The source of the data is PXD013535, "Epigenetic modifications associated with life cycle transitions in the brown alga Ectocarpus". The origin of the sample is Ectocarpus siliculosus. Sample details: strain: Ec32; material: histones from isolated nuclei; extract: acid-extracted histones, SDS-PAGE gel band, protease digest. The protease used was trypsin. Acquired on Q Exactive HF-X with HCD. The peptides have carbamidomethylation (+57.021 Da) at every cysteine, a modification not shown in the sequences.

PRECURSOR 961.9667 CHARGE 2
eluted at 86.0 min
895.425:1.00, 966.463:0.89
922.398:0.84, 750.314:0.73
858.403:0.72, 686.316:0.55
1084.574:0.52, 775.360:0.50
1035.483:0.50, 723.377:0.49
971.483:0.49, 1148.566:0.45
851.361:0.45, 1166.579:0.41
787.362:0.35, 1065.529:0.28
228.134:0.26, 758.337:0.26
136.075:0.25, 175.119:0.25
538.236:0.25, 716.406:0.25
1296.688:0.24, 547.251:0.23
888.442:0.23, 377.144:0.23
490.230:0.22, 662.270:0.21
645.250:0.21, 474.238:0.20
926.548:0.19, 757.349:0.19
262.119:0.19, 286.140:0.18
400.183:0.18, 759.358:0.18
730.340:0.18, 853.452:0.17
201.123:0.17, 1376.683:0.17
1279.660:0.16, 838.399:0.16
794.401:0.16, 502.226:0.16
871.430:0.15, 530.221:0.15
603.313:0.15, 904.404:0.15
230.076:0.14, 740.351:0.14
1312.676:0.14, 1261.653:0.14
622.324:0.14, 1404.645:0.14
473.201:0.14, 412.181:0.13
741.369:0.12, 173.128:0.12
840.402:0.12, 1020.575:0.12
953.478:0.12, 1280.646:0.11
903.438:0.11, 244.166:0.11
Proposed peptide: GDLNFDILIATPDM[Oxidation]M[Oxidation]PK
Certainty: 99%
Formula: C84H135N19O28S2; Matched intensity: 55%; Backbone bonds with an ion: 11 of 16; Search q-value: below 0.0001; Species: Ectocarpus siliculosus; Observed mass: 1921.919 Da; Residues whose order the peaks leave open: G1-L3, P12-D13, P16-K17
Peak annotations:
244.166: y2
538.236: y4
750.314: y6
851.361: y7
922.398: y8
1035.483: y9
1148.566: y10
1261.653: y11
1376.683: y12
286.140: b3
400.183: b4
547.251: b5
662.270: b6
775.360: b7
888.442: b8
474.238: y4-CH4SO
686.316: y6-CH4SO
787.362: y7-CH4SO
858.403: y8-CH4SO
971.483: y9-CH4SO
1084.574: y10-CH4SO
622.324: y11-H2O++
1312.676: y12-CH4SO
530.221: b5-NH3
645.250: b6-NH3
757.349: b7-H2O
758.337: b7-NH3
871.430: b8-NH3
377.144: int(NFD)
490.230: int(DLNF)